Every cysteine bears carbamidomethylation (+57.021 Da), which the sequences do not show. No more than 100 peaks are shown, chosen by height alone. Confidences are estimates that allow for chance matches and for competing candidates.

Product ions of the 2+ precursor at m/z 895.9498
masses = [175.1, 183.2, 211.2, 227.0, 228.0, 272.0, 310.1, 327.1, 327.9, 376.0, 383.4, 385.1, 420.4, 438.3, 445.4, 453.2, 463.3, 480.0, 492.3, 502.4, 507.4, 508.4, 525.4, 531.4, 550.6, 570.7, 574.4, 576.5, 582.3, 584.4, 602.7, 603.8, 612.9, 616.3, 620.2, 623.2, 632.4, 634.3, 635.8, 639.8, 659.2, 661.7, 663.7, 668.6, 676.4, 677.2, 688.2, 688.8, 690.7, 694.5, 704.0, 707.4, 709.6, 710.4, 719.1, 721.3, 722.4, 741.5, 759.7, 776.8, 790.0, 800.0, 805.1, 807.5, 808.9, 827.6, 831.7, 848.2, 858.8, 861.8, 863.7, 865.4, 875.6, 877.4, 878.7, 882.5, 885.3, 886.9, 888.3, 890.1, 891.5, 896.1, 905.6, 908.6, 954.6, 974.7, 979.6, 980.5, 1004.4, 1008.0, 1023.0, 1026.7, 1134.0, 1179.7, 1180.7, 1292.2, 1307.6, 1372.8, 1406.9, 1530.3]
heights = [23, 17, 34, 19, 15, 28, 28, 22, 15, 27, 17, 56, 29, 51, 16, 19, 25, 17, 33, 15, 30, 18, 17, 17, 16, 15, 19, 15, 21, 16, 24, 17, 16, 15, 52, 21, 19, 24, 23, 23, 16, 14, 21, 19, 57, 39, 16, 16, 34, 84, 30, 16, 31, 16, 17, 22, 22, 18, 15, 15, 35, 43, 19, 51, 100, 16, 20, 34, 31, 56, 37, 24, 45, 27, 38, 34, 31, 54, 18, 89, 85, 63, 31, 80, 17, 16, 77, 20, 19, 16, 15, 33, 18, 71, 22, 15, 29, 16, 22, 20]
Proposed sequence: (carb)-MPLVQSLATLACSSNR (confidence 85%)
Modified residues: carbamylation on the N-terminus
Chemical formula: C73H127N23O25S2
Precursor mass error: +2.0 ppm
Share of listed intensity explained: 29%
Bond coverage: 11 of 15
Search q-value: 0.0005
What each peak is:
175.1,b1 or y1
272.0,b2
385.1,b3
445.4,y4-H2O
463.3,y4
584.4,a5
623.2,y5
694.5,y6
704.0,y13^2
807.5,y7
808.9,y15^2
865.4,b8-H2O
886.9,parent-H2O^2
908.6,y8
979.6,y9
980.5,y9 M+1
1179.7,y11
1180.7,y11 M+1
1307.6,y12
1406.9,y13

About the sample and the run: In terms of species, the sample is from Methylorubrum extorquens PA1. The peptides result from digestion with trypsin. Recorded with HCD fragmentation (instrument: Orbitrap Fusion). Fragment masses are of low resolution, good to about 0.5 m/z.